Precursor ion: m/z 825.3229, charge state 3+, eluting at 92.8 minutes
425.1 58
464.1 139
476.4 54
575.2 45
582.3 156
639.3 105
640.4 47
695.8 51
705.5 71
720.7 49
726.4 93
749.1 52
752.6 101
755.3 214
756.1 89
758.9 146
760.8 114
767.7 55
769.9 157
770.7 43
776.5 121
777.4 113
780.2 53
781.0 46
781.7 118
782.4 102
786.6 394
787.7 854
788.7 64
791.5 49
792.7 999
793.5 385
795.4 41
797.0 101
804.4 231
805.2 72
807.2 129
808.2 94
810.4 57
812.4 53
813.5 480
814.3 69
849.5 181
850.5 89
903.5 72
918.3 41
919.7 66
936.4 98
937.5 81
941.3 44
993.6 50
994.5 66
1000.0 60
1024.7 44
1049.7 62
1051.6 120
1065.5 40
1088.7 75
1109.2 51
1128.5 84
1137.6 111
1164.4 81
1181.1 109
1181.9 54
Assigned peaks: 476.4 -> y4, 639.3 -> y5, 752.6 -> y6, 849.5 -> y7, 936.4 -> y8, 1065.5 -> y9, 786.6 -> y13^2+, 769.9 -> b13^2+, 813.5 -> b14^2+, 1000.0 -> b17^2+, 1164.4 -> b20^2+, 720.7 -> b13-98^2+, 760.8 -> b13-18^2+, 804.4 -> b14-18^2+, 994.5 -> b18-98^2+, 792.7 -> p-98^3+, 640.4 -> y5 13C, 850.5 -> y7 13C
Best hit: AS(ph)GDDS(ph)PIFEDDESPLYSLEK
Probability correct: 0.90
Chemical formula: C100H150N22O47P2
Calculated mass: 2472.9499 Da
Backbone bonds with an ion: 8 of 20
From protein: Fas apoptotic inhibitory molecule 1 (Faim, D3Z3C1)
Species: Mus musculus
Measured neutral mass: 2472.947 Da
Order not shown by the fragments: A1-I8, F9-D12, S18-E20

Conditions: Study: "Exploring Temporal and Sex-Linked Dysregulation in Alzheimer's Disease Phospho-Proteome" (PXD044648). The biological material was derived from Mus musculus. Recorded for this sample: material: hippocampus; time: 9 months of age; extract: TiO2-enriched phosphopeptides. Protein cleavage by trypsin. Data were collected with CID fragmentation on LTQ Orbitrap Elite. Fragments were measured at unit resolution, so match them within 0.5 m/z.